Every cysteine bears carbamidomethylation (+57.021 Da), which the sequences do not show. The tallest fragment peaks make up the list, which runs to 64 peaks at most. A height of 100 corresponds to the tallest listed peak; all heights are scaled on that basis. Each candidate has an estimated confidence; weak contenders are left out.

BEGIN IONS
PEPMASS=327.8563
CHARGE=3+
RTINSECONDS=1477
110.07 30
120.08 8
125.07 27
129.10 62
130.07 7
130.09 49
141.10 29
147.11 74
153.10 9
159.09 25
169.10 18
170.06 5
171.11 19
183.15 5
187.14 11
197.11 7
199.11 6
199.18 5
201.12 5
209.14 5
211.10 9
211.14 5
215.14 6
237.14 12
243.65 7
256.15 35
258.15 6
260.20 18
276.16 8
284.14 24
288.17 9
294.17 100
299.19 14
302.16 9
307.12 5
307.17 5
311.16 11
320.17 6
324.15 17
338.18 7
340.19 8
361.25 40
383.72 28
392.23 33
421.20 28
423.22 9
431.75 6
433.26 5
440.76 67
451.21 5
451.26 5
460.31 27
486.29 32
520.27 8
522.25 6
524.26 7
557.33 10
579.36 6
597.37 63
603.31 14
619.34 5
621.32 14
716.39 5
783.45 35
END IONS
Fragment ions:
147.11	y1
260.20	y2
361.25	y3
460.31	y4
597.37	y5
299.19	y5^2+
783.45	y6
392.23	y6^2+
440.76	y7^2+
294.17	y7^3+
199.11	b2
522.25	b4
621.32	b5
311.16	b5^2+
129.10	y1-H2O
130.09	y1-NH3
579.36	y5-H2O
383.72	y6-NH3^2+
431.75	y7-H2O^2+
603.31	b5-H2O
302.16	b5-H2O^2+
171.11	a2
187.14	int(TI-CO)
201.12	int(VT)
209.14	int(HV-CO)
215.14	int(TI)
237.14	int(HV)
256.15	int(PW-CO)
284.14	int(PW)
320.17	int(HVT-H2O)
324.15	int(WH)
338.18	int(HVT)
421.20	int(PWH)
423.22	int(WHV)
451.26	int(HVTI)
520.27	int(PWHV)
524.26	int(WHVT)
110.07	Imm-H
159.09	Imm-W
Best hit: TPWHVTIK
Confidence: 99%
Not ruled out: n/a
Mods: none | Intensity explained: 80% | Backbone bonds with an ion: 7 of 7 | From protein: Complement C2 (C2, P06681) | Position in protein: 478-485

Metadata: Taxon: Homo sapiens. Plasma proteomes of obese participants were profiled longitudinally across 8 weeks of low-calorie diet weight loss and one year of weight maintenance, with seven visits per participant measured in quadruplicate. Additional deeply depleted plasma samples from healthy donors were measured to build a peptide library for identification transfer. Experimental condition: material: blood plasma; clinical group: obesity; extract: undepleted plasma digest. For digestion, trypsin was used. Which fragmentation method? HCD.